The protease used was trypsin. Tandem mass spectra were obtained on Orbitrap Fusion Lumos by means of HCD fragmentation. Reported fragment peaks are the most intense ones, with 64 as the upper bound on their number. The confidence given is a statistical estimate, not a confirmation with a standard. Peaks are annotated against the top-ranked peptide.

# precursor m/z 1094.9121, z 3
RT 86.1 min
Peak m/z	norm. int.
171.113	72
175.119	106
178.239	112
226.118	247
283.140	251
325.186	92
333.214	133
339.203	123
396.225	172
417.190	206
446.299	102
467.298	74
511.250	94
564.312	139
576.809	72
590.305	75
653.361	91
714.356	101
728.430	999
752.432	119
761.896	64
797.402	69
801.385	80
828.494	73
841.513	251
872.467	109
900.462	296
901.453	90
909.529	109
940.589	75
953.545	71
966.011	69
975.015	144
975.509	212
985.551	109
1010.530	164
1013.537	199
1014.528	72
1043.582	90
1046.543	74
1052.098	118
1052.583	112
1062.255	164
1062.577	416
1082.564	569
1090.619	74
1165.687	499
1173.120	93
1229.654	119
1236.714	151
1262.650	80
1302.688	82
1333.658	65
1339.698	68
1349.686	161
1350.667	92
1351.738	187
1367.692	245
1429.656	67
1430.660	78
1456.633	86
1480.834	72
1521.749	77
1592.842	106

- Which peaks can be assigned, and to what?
  int. PQ 226.118, int. PGQ 283.140, int. PQV 325.186, y3 333.214, int. PGAL 339.203, int. APQV 396.225, b3 417.190, y4 446.299, int. PGALK 467.298, int. PTSPGA 511.250, b11-H3PO4++ 590.305, b6 714.356, y7 728.430, b7 801.385, y8 841.513, a8 872.467, b8 900.462, y18++ 909.529, y9 940.589, b19-H3PO4++ 975.015, b19-H3PO4++ isotope 975.509, a9 985.551, b20-H3PO4++ 1010.530, b9 1013.537, y21-NH3++ 1043.582, y21++ 1052.098, prec-H3PO4+++ 1062.255, b10-H3PO4 1082.564, y11 1165.687, y12 1236.714, y13 1351.738, b13-H3PO4 1367.692, b15-H3PO4 1521.749, b16-H3PO4 1592.842

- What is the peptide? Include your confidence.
  MERPSISVIS(ph)PTSPGALKDAPQVLPGQLSVK
P(correct): 0.95
Next best: none

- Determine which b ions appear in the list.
  b3, b6, b7, b8 and b9.